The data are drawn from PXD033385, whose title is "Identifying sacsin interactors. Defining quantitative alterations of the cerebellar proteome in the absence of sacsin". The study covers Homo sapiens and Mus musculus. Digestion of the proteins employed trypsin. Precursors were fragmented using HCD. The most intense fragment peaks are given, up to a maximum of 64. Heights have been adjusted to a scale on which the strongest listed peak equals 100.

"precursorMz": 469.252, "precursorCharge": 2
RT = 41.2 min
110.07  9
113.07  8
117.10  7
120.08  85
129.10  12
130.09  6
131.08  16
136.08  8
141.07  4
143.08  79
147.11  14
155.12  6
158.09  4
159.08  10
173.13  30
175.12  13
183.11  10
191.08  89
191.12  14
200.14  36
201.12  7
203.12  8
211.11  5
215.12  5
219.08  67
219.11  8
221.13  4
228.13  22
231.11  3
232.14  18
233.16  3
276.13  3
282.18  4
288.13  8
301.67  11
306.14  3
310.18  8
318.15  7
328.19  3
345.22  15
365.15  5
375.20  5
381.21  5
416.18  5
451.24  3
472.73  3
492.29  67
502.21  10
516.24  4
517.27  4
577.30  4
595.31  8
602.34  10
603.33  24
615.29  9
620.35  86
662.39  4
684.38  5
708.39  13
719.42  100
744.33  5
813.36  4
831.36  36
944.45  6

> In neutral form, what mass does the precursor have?
936.489 Da, where the mass equals 2 times (m/z − 1.00728).

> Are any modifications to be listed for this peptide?
No.

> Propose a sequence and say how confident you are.
#1 SMVQFIGR, probability 0.99

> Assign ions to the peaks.
Imm-F 120.08, y1-NH3 158.09, y1 175.12, a2 191.08, int. VQ-CO 200.14, int. MV-CO 203.12, y2-NH3 215.12, b2 219.08, int. VQ 228.13, int. MV 231.11, y2 232.14, int. QF 276.13, b3 318.15, y3-NH3 328.19, y3 345.22, int. VQF 375.20, y4 492.29, y5-NH3 603.33, y5 620.35, y6 719.42

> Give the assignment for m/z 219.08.
m/z 219.08 is due to b2, that is, the first 2 residues (SM), charge 1+.